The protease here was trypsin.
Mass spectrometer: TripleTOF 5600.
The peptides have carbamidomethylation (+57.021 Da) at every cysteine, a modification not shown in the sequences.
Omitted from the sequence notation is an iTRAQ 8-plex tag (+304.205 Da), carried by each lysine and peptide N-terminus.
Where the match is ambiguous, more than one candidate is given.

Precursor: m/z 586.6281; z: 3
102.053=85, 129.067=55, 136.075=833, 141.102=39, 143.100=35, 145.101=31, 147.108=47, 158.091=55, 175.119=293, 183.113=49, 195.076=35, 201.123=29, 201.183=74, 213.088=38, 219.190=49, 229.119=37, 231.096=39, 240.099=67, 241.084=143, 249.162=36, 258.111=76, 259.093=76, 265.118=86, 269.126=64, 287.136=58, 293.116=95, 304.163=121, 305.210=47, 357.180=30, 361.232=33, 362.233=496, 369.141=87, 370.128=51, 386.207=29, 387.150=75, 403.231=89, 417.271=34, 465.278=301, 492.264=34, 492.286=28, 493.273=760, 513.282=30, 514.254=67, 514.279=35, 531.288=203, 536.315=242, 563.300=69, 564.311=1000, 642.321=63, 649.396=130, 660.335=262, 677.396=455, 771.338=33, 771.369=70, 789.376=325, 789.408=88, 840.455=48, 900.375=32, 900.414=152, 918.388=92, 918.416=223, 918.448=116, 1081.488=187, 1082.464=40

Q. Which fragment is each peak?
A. imm(Y) (136.08) | y1-NH3 (158.09) | y1 (175.12) | internal VE-CO (201.12) | internal VE (229.12) | internal EE-CO (231.10) | internal EE-H2O (241.08) | internal EE (259.09) | internal YE-CO (265.12) | y2-NH3 (287.14) | internal YE (293.12) | y2 (304.16) | cleaved tag (305.21) | b1 (362.23) | internal EEQ-H2O (369.14) | y3-NH3 (386.21) | internal EEQ (387.15) | y3 (403.23) | a2 (465.28) | b2 (493.27) | y4-H2O (513.28) | y4-NH3 (514.25) | y4 (531.29) | a3 (536.32) | b3 (564.31) | y5-H2O (642.32) | a4 (649.40) | y5 (660.34) | b4 (677.40) | y6-H2O (771.37) | y6 (789.38) | b5 (840.46) | y7-H2O (900.41) | y7 (918.42) | y8 (1081.49)

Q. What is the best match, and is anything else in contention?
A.
1. GMALYEEEQVER 99%